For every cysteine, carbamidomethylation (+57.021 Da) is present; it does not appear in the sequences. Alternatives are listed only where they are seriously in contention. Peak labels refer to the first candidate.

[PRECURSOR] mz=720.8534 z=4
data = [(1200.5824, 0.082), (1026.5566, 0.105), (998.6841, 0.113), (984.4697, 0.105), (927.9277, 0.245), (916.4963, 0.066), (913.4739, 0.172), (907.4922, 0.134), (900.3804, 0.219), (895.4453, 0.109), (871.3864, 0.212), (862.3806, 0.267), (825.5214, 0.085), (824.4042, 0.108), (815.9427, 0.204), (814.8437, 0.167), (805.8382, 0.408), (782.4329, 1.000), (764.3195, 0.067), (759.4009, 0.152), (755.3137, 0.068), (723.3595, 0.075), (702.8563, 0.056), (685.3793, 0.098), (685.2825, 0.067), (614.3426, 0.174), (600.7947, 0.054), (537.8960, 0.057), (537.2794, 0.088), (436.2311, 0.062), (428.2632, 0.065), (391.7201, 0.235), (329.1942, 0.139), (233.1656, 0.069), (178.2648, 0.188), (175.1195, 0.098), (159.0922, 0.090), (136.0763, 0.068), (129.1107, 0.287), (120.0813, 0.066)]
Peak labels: 175.1195 y1; 329.1942 y3; 428.2632 y4; 614.3426 y5; 685.3793 y6; 782.4329 y7; 391.7201 y7 2+; 913.4739 y8; 1026.5566 y9; 900.3804 b7; 685.2825 b11 2+; 764.3195 b13 2+; 814.8437 b14 2+; 871.3864 b15 2+; 927.9277 b16 2+; 984.4697 b17 2+; 755.3137 b13-H2O 2+; 805.8382 b14-H2O 2+; 862.3806 b15-H2O 2+; 159.0922 immonium W
Possible identities:
* HHHEMEVPNEESATLLLMPAWVPGR - 99%
Molecular formula: C127H194N36O37S2
Monoisotopic mass: 2879.3847 Da
Error: -0.1 ppm
Matched intensity: 65%
Bonds covered: 13 of 24
Protein match: Ornithine cyclodeaminase protein (ocdch1, Q2KE45)
Protein positions: 36-60
Protein's organism: Rhizobium etli

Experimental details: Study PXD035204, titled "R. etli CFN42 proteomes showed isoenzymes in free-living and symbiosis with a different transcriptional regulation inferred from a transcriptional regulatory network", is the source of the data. Biological source: Rhizobium etli CFN 42. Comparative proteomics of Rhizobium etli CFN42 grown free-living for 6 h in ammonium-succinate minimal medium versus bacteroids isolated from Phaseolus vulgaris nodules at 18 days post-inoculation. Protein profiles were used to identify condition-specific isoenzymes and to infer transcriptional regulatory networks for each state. The sample: strain: CFN42; material: free-living cells; setting: free-living culture; time: 6 h growth; medium: minimal medium with ammonium chloride and succinate. Peptides were produced with trypsin as the protease. These are HCD spectra acquired on LTQ.